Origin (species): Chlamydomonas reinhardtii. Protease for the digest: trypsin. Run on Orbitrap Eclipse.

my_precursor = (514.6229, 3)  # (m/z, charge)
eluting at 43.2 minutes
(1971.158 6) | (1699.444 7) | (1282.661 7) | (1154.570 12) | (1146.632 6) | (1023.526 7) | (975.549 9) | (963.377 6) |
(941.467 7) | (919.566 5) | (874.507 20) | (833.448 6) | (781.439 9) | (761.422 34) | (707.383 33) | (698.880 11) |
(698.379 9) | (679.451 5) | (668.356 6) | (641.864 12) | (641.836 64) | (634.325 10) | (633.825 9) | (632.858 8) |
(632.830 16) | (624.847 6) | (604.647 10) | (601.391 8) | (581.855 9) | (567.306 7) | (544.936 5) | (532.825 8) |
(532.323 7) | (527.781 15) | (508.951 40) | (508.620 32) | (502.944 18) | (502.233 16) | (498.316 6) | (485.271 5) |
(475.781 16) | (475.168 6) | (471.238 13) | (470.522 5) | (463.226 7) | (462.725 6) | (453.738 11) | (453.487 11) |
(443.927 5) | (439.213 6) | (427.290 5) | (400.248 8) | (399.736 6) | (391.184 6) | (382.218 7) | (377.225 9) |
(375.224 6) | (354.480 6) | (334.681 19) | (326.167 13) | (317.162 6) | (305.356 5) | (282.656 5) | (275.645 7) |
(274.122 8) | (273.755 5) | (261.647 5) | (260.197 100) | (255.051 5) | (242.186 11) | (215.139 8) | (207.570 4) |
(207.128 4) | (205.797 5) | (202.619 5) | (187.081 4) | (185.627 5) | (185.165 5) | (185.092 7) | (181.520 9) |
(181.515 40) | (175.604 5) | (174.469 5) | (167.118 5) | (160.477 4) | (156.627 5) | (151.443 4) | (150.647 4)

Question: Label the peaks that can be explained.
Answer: 215.139 internal TL, 242.186 y2-H2O+, 260.197 y2+, 274.122 internal LC[Carbamidomethyl], 275.645 b5-NH3++, 317.162 b3+, 326.167 b6-NH3++, 334.681 b6++, 375.224 y3+, 382.218 b7-H2O++, 439.213 internal MGLH, 462.725 b8-NH3++, 471.238 b8++, 502.233 internal C[Carbamidomethyl]LLD, 508.620 precursor-H2O+++, 508.951 precursor-NH3+++, 527.781 b9++, 567.306 b5+, 601.391 y5+, 632.830 b11-H2O++, 632.858 y11-H2O++, 641.836 b11++, 641.864 y11++, 668.356 b6+, 698.379 b12++, 698.880 b12++ 13C, 707.383 y12++, 761.422 y6+, 781.439 b7+, 874.507 y7+, 941.467 b8+, 975.549 y8+, 1282.661 b11+

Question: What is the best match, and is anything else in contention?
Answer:
1. KMGLHTLC[Carbamidomethyl]LLDIK (prob. 0.99)

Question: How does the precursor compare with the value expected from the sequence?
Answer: The m/z should be 514.6229 in theory, so the error is 0.0 ppm.